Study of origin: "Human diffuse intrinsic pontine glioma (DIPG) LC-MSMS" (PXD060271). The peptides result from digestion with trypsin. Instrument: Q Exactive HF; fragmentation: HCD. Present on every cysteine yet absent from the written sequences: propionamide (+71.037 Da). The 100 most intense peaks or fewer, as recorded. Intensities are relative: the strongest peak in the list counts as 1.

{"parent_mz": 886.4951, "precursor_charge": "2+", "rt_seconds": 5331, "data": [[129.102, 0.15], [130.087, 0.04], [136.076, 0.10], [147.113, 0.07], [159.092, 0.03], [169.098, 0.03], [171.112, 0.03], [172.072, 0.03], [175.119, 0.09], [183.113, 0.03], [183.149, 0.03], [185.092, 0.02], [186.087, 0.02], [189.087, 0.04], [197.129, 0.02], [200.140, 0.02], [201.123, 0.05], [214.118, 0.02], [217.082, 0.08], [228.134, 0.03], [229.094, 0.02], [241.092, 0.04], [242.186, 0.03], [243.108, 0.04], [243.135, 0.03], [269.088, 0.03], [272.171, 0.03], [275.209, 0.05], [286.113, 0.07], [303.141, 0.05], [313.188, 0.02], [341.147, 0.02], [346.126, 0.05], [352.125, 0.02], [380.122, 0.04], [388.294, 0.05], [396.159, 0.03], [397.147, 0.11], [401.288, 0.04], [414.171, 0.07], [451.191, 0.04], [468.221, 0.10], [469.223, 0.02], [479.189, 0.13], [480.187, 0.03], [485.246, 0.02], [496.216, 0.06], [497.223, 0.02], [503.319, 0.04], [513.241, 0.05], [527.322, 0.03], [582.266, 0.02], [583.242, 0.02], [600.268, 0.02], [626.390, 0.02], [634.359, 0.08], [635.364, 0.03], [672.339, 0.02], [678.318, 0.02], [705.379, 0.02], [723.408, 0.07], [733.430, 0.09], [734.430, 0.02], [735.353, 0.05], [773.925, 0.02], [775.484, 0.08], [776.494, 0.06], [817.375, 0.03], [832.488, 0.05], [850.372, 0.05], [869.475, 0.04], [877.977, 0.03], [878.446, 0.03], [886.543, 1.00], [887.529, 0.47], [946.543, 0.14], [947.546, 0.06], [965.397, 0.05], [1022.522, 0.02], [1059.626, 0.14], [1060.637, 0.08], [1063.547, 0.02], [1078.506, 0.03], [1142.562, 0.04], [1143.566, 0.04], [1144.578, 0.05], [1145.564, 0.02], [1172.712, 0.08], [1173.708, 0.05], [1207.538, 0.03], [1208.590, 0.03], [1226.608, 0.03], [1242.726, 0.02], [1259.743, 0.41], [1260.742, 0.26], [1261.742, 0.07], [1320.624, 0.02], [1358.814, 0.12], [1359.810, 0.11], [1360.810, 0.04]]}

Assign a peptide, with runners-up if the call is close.
GGGNQVSLLNVVMDLKK
Match confidence: 99%

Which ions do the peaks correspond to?
147.113 y1, 275.209 y2, 388.294 y3, 503.319 y4, 634.359 y5, 733.430 y6, 832.488 y7, 946.543 y8, 1059.626 y9, 1172.712 y10, 1259.743 y11, 1358.814 y12, 172.072 b3, 286.113 b4, 414.171 b5, 513.241 b6, 600.268 b7, 129.102 y1-H2O, 130.087 y1-NH3, 1242.726 y11-NH3, 269.088 b4-NH3, 396.159 b5-H2O, 397.147 b5-NH3, 496.216 b6-NH3, 582.266 b7-H2O, 583.242 b7-NH3, 1022.522 b11-NH3, 485.246 a6, 877.977 prec-NH3 2+, 183.113 SL-H2O internal, 200.140 QV-CO internal, 201.123 SL internal, 214.118 NV internal, 228.134 QV internal, 229.094 GGN internal, 242.186 LK internal, 243.108 NQ internal, 313.188 NVV internal, 497.223 b6-NH3 iso1, 635.364 y5 iso1, 734.430 y6 iso1, 947.546 y8 iso1, 1060.637 y9 iso1, 1173.708 y10 iso1, 1260.742 y11 iso1, 1261.742 y11 iso2, 1359.810 y12 iso1, 1360.810 y12 iso2

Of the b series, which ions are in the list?
b3, b4, b5, b6 and b7.

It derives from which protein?
Chromodomain-helicase-DNA-binding protein 4 (CHD4, Q14839), residues 1001 to 1017.

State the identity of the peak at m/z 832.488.
m/z 832.488 is assigned as y7, that is, the last 7 residues (VVMDLKK), charge 1+.

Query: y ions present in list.
y1, y2, y3, y4, y5, y6, y7, y8, y9, y10, y11 and y12.